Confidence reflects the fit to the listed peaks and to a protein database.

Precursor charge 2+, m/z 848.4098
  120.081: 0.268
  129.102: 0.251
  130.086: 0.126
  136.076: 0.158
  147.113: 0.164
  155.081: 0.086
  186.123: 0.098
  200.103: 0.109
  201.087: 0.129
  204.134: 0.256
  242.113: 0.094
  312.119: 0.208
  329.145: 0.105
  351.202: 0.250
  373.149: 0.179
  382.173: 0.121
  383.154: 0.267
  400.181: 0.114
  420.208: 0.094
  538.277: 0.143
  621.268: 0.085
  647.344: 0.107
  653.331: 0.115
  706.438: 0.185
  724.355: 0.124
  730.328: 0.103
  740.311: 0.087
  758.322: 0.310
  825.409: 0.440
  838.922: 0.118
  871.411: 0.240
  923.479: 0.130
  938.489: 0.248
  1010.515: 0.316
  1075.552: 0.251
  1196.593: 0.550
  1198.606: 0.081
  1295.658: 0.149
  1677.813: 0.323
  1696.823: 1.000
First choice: (-17.03)-QFNFTHITAGSSAFGK
Assignment confidence: firm
Molecular formula: C78H110N20O23
Monoisotopic mass: 1694.8053 Da
Mass error: -0.1 ppm
Protein's organism: Nematostella vectensis
Precursor neutral mass: 1694.805 Da
Order not fixed by the main ion series: Q1-N3, F4-T5, G10-A13
Explained peaks: 120.081 Imm-F | 129.102 y1-H2O | 130.086 y1-NH3 | 147.113 y1 | 186.123 y2-H2O | 204.134 y2 | 351.202 y3 | 373.149 b3 | 538.277 y11++ | 621.268 b5 | 653.331 y7 | 724.355 y8 | 730.328 a6 | 740.311 b6-H2O | 758.322 b6 | 825.409 y9 | 871.411 b7 | 938.489 y10 | 1075.552 y11

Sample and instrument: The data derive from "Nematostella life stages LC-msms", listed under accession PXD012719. Material from Nematostella vectensis was analysed. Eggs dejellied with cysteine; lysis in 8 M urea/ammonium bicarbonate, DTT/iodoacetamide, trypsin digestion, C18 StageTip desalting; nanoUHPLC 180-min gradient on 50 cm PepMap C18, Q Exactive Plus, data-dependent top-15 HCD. Cleavage enzyme: trypsin. Multiply charged fragments may be listed at their singly charged m/z, since the data were charge-deconvoluted.